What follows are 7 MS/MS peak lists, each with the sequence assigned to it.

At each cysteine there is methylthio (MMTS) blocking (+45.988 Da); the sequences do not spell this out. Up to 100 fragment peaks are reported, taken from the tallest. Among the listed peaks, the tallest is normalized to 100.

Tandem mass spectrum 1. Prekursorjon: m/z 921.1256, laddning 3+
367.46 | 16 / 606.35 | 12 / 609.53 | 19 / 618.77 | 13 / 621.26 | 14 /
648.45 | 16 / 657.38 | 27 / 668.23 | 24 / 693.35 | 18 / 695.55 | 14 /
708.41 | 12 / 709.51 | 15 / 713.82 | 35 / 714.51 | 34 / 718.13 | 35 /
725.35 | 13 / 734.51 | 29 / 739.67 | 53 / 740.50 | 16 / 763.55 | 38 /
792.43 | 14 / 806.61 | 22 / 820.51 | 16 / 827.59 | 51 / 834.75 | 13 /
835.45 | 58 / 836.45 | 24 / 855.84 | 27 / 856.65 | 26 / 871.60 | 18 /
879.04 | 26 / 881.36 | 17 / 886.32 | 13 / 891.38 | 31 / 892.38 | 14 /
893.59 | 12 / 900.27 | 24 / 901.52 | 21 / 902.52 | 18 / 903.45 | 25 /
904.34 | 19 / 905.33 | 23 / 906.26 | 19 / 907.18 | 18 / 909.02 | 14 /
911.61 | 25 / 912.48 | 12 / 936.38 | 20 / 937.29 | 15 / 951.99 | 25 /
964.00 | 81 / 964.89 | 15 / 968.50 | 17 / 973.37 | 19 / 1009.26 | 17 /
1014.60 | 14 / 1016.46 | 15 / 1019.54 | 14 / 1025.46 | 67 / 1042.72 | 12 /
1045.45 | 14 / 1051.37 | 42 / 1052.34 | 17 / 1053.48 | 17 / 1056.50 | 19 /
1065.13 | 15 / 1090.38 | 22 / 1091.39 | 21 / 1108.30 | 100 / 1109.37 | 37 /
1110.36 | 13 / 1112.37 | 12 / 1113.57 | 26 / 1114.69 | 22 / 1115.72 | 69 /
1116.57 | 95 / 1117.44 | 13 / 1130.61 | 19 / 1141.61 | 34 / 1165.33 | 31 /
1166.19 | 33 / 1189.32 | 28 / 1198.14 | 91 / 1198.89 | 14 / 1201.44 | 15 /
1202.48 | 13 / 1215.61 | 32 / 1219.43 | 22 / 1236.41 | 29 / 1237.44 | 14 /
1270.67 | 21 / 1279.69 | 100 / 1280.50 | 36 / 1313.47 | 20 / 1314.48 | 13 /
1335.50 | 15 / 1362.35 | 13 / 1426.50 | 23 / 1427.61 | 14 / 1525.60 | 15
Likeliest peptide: IESEFKPYFTAIVQGDTPEEIYGK
Posterior probability: 99%
Runners-up: none in contention
PTMs: none
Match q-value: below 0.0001
Neutral mass: 2760.355 Da
Assigned peaks:
606.35: b5
657.38: b11++
668.23: y12++
713.82: b12++
734.51: b6
763.55: b13++
827.59: b14++
835.45: y7
836.45: y7 isotope
855.84: b15++
936.38: y8
964.00: b17++
1014.60: y18++
1051.37: y9
1052.34: y9 isotope
1108.30: y10
1109.37: y10 isotope
1141.61: b9 or b20++
1198.14: b21++
1236.41: y11
1237.44: y11 isotope
1279.69: b22++
1313.47: b11
1314.48: b11 isotope
1335.50: y12

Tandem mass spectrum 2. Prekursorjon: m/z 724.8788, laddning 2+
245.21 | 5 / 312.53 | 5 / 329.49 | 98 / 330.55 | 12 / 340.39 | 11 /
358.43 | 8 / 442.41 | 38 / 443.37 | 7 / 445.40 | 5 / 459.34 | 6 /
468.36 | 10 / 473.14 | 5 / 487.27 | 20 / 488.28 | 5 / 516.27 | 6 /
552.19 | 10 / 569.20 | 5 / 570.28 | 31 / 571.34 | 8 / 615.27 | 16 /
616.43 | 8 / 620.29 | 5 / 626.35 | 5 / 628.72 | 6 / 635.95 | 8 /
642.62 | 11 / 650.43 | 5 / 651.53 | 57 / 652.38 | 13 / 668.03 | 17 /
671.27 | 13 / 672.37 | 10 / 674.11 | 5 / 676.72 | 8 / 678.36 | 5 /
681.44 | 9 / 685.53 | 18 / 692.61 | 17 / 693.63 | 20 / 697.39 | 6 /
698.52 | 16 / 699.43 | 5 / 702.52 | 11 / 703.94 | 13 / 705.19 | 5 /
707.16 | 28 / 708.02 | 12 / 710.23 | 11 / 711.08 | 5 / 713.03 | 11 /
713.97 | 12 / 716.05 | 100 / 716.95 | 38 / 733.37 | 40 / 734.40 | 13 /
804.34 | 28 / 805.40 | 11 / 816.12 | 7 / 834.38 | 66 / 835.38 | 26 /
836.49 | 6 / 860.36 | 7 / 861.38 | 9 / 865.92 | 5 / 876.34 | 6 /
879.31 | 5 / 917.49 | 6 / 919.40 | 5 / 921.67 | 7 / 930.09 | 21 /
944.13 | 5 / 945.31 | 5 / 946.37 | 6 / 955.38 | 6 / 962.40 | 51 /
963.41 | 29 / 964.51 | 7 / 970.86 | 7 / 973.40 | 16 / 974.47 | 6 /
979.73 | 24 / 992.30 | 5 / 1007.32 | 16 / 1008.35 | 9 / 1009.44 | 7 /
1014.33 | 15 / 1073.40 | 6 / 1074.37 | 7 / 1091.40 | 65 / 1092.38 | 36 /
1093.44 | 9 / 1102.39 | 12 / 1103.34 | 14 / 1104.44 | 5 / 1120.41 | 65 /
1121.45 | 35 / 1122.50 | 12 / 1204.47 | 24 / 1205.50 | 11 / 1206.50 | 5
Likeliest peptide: FPIEQTYQIPGR
Posterior probability: 99%
Runners-up: none in contention
PTMs: none
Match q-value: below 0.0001
Neutral mass: 1447.743 Da
Assigned peaks:
245.21: b2
442.41: y4
443.37: y4 isotope
459.34: a4
487.27: b4
488.28: b4 isotope
552.19: y5-H2O
570.28: y5
571.34: y5 isotope
615.27: b5
616.43: b5 isotope
651.53: y11++
716.05: parent-H2O++
733.37: y6
734.40: y6 isotope
834.38: y7
835.38: y7 isotope
861.38: b7-H2O
879.31: b7
962.40: y8
963.41: y8 isotope
1007.32: b8
1008.35: b8 isotope
1073.40: y9-H2O
1074.37: y9-NH3
1091.40: y9
1092.38: y9 isotope
1102.39: b9-H2O
1120.41: b9
1121.45: b9 isotope
1204.47: y10
1205.50: y10 isotope

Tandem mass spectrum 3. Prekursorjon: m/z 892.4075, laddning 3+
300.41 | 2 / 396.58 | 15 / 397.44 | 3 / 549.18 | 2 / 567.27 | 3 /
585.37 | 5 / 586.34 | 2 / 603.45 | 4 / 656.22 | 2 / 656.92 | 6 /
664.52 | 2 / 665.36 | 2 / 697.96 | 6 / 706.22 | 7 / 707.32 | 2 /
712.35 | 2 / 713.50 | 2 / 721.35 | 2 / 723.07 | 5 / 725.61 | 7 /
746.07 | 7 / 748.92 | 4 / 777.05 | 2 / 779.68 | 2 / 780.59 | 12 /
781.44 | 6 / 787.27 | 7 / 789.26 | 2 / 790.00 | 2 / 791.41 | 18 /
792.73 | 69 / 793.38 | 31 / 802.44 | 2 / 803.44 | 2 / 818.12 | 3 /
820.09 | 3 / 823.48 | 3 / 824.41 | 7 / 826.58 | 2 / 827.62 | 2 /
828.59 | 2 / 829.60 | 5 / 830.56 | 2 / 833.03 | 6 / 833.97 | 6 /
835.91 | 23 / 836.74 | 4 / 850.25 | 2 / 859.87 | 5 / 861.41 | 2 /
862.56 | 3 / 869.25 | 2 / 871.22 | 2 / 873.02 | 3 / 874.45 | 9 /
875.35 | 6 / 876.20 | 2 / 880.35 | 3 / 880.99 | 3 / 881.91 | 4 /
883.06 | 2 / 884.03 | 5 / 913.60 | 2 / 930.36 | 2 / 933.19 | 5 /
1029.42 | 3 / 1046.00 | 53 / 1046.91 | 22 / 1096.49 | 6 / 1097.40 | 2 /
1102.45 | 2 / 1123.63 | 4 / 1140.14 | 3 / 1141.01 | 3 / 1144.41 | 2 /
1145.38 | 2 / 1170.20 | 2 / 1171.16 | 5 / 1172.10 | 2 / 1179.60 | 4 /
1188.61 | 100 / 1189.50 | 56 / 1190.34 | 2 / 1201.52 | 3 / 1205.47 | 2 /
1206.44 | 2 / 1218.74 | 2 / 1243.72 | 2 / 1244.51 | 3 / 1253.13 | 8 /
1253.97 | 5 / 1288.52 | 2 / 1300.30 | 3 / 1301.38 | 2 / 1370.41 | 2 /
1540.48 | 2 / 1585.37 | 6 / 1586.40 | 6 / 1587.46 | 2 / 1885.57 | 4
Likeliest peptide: VAEPSTPEAESSPSTPDSDPPKHAEL
Posterior probability: 90%
Runners-up: none in contention
PTMs: none
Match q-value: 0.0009
Neutral mass: 2674.201 Da
Assigned peaks:
396.58: y7++
567.27: b6-H2O
585.37: b6
586.34: b6 isotope
603.45: y11++
746.07: y14++
780.59: y15-H2O++
791.41: y7
792.73: y23+++
793.38: b8-H2O
835.91: y24+++
933.19: y18++
1046.00: y20++
1096.49: y21++
1140.14: y22++
1188.61: y23++
1205.47: y11
1206.44: y11 isotope
1253.13: y24++

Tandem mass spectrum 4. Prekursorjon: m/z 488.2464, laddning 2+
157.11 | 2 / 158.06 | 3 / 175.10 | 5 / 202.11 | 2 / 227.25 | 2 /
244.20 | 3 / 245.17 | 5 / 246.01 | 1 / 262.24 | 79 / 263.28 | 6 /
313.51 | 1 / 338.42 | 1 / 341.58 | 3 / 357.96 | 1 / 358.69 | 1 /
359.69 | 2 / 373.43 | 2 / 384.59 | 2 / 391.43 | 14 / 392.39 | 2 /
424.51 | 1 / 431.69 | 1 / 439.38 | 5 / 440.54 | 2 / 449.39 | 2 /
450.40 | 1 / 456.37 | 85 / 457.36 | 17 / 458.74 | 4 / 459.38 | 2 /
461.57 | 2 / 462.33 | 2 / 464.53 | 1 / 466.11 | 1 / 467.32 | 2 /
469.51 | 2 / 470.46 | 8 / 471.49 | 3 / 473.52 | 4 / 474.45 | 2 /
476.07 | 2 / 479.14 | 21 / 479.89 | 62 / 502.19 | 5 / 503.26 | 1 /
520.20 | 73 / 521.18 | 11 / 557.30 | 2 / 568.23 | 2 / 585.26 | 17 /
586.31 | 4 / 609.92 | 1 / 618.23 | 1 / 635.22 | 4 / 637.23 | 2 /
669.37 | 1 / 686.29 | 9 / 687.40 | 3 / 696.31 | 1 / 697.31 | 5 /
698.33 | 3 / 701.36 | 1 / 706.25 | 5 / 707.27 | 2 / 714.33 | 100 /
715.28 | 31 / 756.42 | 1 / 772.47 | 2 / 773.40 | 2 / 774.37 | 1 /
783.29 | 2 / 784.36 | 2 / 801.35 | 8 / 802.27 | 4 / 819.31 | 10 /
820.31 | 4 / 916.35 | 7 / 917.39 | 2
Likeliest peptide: RLADEESR
Posterior probability: 99%
Runners-up: none in contention
PTMs: none
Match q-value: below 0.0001
Neutral mass: 974.478 Da
Assigned peaks:
158.06: y1-NH3
175.10: y1
244.20: y2-H2O
245.17: y2-NH3
262.24: y2
456.37: b4
457.36: b4 isotope
479.14: parent-H2O++
502.19: y4-H2O
503.26: y4-H2O isotope
520.20: y4
521.18: y4 isotope
557.30: a5
585.26: b5
586.31: b5 isotope
635.22: y5
686.29: a6
697.31: b6-NH3
698.33: b6-NH3 isotope
706.25: y6
707.27: y6 isotope
714.33: b6
715.28: b6 isotope
773.40: a7
783.29: b7-H2O
819.31: y7
820.31: y7 isotope

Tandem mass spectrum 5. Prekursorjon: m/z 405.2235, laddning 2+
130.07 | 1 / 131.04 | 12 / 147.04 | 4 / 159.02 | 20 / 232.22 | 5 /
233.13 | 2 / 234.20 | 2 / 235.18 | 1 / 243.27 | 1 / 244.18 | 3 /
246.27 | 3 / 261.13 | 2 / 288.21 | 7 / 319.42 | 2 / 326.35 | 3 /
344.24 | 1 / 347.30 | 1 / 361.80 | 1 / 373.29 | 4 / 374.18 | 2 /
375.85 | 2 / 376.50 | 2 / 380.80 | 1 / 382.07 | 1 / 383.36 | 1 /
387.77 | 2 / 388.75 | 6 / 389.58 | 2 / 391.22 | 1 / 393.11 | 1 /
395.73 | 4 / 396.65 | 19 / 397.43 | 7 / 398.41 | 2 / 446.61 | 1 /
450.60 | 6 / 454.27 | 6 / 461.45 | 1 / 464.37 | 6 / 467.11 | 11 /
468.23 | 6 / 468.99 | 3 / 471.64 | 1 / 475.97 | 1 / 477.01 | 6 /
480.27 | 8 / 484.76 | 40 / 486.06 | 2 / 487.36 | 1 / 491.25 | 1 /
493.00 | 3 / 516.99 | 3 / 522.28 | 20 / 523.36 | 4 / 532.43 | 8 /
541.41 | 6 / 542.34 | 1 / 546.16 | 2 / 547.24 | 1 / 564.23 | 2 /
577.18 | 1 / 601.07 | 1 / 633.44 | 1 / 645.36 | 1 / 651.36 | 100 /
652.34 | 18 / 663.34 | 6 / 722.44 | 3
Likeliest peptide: SAEIYVK
Posterior probability: 98%
Runners-up: none in contention
PTMs: none
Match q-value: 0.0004
Neutral mass: 808.432 Da
Assigned peaks:
131.04: a2
147.04: y1
159.02: b2
246.27: y2
288.21: b3
522.28: y4
523.36: y4 isotope
564.23: b5
651.36: y5
652.34: y5 isotope
663.34: b6
722.44: y6

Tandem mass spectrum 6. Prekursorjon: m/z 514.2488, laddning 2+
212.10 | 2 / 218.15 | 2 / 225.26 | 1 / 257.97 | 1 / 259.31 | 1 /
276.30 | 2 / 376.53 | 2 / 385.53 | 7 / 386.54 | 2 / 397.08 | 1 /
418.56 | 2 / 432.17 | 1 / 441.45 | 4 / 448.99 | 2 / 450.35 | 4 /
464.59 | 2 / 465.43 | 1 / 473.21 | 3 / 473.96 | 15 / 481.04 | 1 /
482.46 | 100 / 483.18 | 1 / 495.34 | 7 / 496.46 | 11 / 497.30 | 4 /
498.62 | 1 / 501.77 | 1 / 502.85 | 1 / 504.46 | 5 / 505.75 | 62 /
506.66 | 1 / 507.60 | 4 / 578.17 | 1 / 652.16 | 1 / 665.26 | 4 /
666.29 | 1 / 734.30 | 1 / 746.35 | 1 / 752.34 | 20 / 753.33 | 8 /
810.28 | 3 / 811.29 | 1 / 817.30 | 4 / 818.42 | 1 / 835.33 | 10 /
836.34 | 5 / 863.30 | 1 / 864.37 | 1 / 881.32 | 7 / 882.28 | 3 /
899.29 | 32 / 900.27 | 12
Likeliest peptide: KM[Oxidation]SSAMSAAK
Posterior probability: 99%
Runners-up: none in contention
PTMs: oxidation on M2
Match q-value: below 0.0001
Neutral mass: 1026.483 Da
Assigned peaks:
665.26: y7
666.29: y7 isotope
752.34: y8
753.33: y8 isotope
810.28: b8
811.29: b8 isotope
899.29: y9
900.27: y9 isotope

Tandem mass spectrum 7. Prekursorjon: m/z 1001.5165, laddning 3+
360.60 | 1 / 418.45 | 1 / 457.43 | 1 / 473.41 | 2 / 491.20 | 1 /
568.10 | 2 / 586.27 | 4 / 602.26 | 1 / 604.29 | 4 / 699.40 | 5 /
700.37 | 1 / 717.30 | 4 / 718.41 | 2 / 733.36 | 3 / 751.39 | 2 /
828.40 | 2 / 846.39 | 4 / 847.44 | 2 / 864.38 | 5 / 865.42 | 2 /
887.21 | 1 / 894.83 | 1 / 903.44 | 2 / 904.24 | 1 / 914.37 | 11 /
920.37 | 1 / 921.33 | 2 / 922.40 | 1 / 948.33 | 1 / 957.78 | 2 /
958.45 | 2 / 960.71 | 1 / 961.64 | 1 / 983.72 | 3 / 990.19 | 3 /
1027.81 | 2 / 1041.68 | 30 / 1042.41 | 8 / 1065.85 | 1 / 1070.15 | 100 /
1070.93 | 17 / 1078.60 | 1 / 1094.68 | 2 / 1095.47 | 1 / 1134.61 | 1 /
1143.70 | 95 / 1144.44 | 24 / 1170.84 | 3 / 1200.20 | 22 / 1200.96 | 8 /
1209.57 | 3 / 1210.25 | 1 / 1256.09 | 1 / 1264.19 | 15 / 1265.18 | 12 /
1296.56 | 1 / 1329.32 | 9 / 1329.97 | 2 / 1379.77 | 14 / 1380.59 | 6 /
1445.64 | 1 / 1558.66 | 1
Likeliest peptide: IMTEEIFGPVLTIYVYEDKDLDSALK
Posterior probability: 90%
Runners-up: none in contention
PTMs: none
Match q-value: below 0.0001
Neutral mass: 3001.528 Da
Assigned peaks:
586.27: b5-H2O
604.29: b5
699.40: b6-H2O
700.37: b6-H2O isotope
717.30: b6
718.41: b6 isotope
846.39: b7-H2O
847.44: b7-H2O isotope
864.38: b7
865.42: b7 isotope
903.44: b8-H2O
914.37: y24-H2O+++
1041.68: y18++
1070.15: y19++
1143.70: y20++
1200.20: y21++
1329.32: y23++
1379.77: y24++

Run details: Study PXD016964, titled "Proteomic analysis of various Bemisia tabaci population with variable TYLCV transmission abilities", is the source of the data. This one is from Bemisia tabaci. Protease used: trypsin. Source instrument: LTQ Orbitrap Velos. Fragments were measured at unit resolution, so match them within 0.5 m/z.